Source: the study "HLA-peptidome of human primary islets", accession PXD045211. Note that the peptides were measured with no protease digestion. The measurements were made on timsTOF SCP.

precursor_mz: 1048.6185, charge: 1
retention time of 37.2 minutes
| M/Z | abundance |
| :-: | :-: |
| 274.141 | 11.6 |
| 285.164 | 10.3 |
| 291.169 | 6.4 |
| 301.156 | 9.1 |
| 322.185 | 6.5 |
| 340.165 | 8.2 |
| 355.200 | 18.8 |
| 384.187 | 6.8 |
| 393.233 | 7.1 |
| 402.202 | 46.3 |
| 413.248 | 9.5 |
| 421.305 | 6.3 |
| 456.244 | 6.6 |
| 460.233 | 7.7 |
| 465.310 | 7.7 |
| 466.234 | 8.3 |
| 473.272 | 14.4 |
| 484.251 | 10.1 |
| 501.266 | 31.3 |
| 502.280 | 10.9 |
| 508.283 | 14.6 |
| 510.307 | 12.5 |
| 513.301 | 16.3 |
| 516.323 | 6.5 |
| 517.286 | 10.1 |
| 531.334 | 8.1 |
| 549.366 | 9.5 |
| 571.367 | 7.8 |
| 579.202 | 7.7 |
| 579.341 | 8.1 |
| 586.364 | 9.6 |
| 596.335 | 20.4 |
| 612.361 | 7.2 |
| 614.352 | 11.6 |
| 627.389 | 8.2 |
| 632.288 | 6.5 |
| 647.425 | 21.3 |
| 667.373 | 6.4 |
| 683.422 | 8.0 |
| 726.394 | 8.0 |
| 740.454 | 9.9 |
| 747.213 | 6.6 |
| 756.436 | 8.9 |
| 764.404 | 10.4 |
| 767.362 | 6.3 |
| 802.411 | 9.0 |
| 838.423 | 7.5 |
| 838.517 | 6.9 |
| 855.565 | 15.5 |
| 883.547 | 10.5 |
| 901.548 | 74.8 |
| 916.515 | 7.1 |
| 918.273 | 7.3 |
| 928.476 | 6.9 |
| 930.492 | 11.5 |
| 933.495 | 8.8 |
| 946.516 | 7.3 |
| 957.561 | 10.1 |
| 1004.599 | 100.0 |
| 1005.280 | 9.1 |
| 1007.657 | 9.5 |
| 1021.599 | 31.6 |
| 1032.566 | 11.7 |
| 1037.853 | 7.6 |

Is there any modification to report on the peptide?
No, there is none to report.

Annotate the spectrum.
274.141 [b3], 301.156 [TAQ internal], 322.185 [y2], 384.187 [b4-H2O], 402.202 [b4], 473.272 [a5], 484.251 [b5-NH3], 501.266 [b5], 531.334 [y4-NH3], 586.364 [a6], 596.335 [b6-H2O], 614.352 [b6], 647.425 [y5], 883.547 [b8]

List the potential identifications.
TTAQVLIRF
Match confidence: high, 99%
Runners-up: nothing close